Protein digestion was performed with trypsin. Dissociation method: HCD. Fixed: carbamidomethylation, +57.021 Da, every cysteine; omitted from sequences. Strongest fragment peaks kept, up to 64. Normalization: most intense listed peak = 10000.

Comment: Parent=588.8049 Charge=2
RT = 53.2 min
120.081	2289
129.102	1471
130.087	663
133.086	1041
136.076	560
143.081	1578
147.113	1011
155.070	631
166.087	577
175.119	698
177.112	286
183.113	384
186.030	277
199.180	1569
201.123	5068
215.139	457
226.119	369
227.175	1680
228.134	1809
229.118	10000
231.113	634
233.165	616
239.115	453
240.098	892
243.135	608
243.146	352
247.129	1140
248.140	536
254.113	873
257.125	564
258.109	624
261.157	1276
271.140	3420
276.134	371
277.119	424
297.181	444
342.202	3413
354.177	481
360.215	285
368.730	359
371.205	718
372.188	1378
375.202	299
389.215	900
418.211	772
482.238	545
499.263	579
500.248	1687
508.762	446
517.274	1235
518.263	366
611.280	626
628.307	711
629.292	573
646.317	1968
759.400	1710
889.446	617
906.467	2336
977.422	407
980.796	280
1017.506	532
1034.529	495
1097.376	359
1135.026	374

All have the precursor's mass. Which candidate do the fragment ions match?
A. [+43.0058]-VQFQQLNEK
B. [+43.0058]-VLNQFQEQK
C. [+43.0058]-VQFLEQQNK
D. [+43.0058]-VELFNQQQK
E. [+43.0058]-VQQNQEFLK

C, sequence [+43.0058]-VQFLEQQNK. Counting the matched b and y ions gives 7 for A, 3 for B, 11 for C, 4 for D and 5 for E.

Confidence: high
Peak labels: {"120.081": "F immonium", "129.102": "y1-18", "130.087": "y1-17", "143.081": "b1", "147.113": "y1", "243.146": "a2", "254.113": "b2-17", "261.157": "y2", "271.140": "b2", "371.205": "y3-18", "372.188": "y3-17", "389.215": "y3", "418.211": "b3", "499.263": "y4-18", "500.248": "y4-17", "508.762": "y8-18^2+", "517.274": "y4", "518.263": "internal QFLE", "628.307": "y5-18", "629.292": "y5-17", "646.317": "y5", "759.400": "y6", "889.446": "y7-17", "906.467": "y7", "1017.506": "y8-17", "1034.529": "y8"}